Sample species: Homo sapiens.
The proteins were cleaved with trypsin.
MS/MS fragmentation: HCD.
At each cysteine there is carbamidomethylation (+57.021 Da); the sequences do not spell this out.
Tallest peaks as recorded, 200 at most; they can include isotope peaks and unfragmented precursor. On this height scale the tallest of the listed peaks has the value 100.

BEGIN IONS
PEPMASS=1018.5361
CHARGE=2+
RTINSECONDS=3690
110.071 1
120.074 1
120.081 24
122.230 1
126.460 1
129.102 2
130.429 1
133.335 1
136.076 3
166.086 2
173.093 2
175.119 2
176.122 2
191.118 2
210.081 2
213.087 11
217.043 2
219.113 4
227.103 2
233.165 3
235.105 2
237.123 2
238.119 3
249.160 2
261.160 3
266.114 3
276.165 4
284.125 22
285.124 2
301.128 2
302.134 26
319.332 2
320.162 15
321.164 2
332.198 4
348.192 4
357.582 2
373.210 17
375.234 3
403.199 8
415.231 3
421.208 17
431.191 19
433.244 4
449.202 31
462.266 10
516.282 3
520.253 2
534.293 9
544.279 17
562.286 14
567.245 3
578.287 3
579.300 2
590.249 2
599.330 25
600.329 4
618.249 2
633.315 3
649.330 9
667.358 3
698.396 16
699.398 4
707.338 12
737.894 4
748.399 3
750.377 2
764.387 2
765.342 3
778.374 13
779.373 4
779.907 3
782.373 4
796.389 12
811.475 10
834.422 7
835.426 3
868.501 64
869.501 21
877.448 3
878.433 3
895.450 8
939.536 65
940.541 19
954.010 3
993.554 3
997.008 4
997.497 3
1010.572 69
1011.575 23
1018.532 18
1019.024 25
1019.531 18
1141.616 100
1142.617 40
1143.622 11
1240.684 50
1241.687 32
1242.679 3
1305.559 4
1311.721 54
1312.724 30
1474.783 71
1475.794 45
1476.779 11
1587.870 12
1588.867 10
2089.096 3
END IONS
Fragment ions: 175.12 is y1, 276.17 is y2, 375.23 is y3, 462.27 is y4, 599.33 is y5, 698.40 is y6, 811.48 is y7, 868.50 is y8, 939.54 is y9, 1010.57 is y10, 1141.62 is y11, 1240.68 is y12, 1311.72 is y13, 1474.78 is y14, 737.89 is y14^2, 1587.87 is y15, 954.01 is y18^2, 302.13 is b3, 449.20 is b4, 562.29 is b5, 796.39 is b7, 895.45 is b8, 993.55 is y10-NH3, 213.09 is b2-H2O, 284.13 is b3-H2O, 431.19 is b4-H2O, 544.28 is b5-H2O, 707.34 is b6-H2O, 778.37 is b7-H2O, 877.45 is b8-H2O, 421.21 is a4, 534.29 is a5, 1018.53 is prec^2, 173.09 is internal TA, 191.12 is internal AF-CO, 219.11 is internal AF, 233.17 is internal FI-CO, 261.16 is internal FI, 320.16 is internal TAF, 332.20 is internal AFI, 348.19 is internal IYA, 433.24 is internal TAFI, 110.07 is imm(H), 120.08 is imm(F), 136.08 is imm(Y), 321.16 is internal TAF M+1, 600.33 is y5 M+1, 699.40 is y6 M+1, 779.37 is b7-H2O M+1, 869.50 is y8 M+1, 940.54 is y9 M+1, 1011.58 is y10 M+1, 1019.02 is prec^2 M+1, 1019.53 is prec^2 M+2, 1142.62 is y11 M+1, 1143.62 is y11 M+2, 1241.69 is y12 M+1, 1312.72 is y13 M+1, 1475.79 is y14 M+1, 1588.87 is y15 M+1
Candidate: ETAFIYAVMAAGLVHSVTR (99%)
PTMs: none | Formula: C92H146N24O26S | Theoretical neutral mass: 2035.0561 Da | Error: +0.8 ppm | Intensity explained: 88% | Backbone bonds with an ion: 17 of 18 | From protein: Protein Wnt-16 (WNT16, Q9UBV4) | Order not shown by the fragments: T2-A3